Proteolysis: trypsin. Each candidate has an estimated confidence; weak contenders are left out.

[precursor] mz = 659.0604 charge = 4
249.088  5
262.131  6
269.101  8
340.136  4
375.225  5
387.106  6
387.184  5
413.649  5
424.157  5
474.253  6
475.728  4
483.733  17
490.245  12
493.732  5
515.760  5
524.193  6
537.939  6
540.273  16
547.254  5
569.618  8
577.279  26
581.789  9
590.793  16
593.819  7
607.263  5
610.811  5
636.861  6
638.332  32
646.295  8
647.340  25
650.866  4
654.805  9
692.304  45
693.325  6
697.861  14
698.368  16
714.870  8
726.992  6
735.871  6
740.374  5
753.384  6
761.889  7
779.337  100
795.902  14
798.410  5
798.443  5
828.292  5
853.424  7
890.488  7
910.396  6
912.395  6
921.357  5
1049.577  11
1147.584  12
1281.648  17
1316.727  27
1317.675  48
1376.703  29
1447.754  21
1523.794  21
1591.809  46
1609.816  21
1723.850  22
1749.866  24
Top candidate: DLGTGKEQHITITAGSNMSDSDIDK
Confidence in the match: confident, 99%
Also possible: none
Modified residues: none; Elemental formula: C107H177N31O44S; Theoretical neutral mass: 2632.2286 Da; Mass error: -6.1 ppm; Intensity explained: 58%; Bond coverage: 14 of 24; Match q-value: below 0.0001; Neutral mass: 2632.212 Da; Residues whose order the peaks leave open: D1-T4, G5-H9, A14-G15, I23-K25
Matched peaks: y3 375.225, b4 387.184, b9^2+ 483.733, y4 490.245, b10^2+ 540.273, y5 577.279, b11-H2O^2+ 581.789, b11^2+ 590.793, b12-H2O^2+ 638.332, b12^2+ 647.340, p-NH3^4+ 654.805, y6 692.304, b13^2+ 697.861, b13^2+ isotope 698.368, b15-NH3^2+ 753.384, b15^2+ 761.889, y7 779.337, b17-H2O^2+ 853.424, b13-H2O 1376.703, b14-H2O 1447.754, b16-H2O 1591.809, b16 1609.816, b17 1723.850